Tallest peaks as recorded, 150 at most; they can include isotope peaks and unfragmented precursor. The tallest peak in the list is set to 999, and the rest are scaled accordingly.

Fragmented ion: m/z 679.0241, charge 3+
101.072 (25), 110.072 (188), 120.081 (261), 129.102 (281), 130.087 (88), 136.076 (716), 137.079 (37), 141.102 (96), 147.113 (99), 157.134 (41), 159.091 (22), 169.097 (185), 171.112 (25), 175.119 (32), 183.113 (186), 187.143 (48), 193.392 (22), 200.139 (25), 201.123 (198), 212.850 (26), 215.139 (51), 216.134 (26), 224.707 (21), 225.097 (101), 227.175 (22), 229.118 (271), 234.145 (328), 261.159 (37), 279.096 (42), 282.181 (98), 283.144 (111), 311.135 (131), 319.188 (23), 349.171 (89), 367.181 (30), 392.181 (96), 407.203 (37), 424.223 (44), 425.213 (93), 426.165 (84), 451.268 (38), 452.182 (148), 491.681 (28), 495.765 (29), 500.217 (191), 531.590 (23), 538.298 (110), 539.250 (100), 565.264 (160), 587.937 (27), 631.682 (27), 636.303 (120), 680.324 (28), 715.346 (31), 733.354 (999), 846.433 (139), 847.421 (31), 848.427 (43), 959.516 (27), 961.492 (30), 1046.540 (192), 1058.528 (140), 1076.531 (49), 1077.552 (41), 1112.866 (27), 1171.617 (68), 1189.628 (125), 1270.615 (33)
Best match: LDYFLLSHSLLPALCDSK - very strong
Chemical formula: C94H147N21O27S
Mass error: +0.4 ppm
Backbone bonds with an ion: 13 of 17
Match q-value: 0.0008
Protein match: DNA repair nuclease/redox regulator APEX1 (APEX1, P27695)
Position in protein: 282-299
Marked peaks:
110.072: imm(H)
120.081: imm(F)
129.102: y1-H2O
130.087: y1-NH3
136.076: imm(Y)
137.079: imm(Y) 13C
141.102: int PA-CO
147.113: y1
169.097: int PA
201.123: a2
216.134: y2-H2O
225.097: int SH
227.175: int LL
229.118: b2
234.145: y2
261.159: int FL
279.096: int DY
282.181: int LPA
349.171: y3
367.181: y7^2
392.181: b3
424.223: int YFL
425.213: int LSHS
426.165: int DYF
451.268: int LLSH
452.182: y4
500.217: int PALCD
539.250: b4
565.264: y5
636.303: y6
715.346: y7-H2O
733.354: y7
846.433: y8
959.516: y9
961.492: y17^2
1058.528: b9-H2O
1076.531: b9
1171.617: b10-H2O
1189.628: b10

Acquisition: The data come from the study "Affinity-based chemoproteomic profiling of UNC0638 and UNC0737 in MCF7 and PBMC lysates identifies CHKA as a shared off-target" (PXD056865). The sample derives from Homo sapiens. Affinity-based chemoproteomics was used to find protein targets of the G9a/GLP inhibitor UNC0638 and its inactive control UNC0737. A biotinylated UNC0638 analogue on streptavidin beads enriched binders from MCF7 or PBMC lysates pre-incubated with DMSO, UNC0638 or UNC0737 as competitors. Conditions of this sample: strain: MCF7; material: whole cell lysate; extract: affinity pull-down on immobilised UNC0965 (biotinylated UNC0638). Protease used: trypsin. Measurements were performed with Q Exactive as the instrument. These are deconvoluted peaks, so an ion of higher charge, the precursor included, can appear at its 1+ m/z.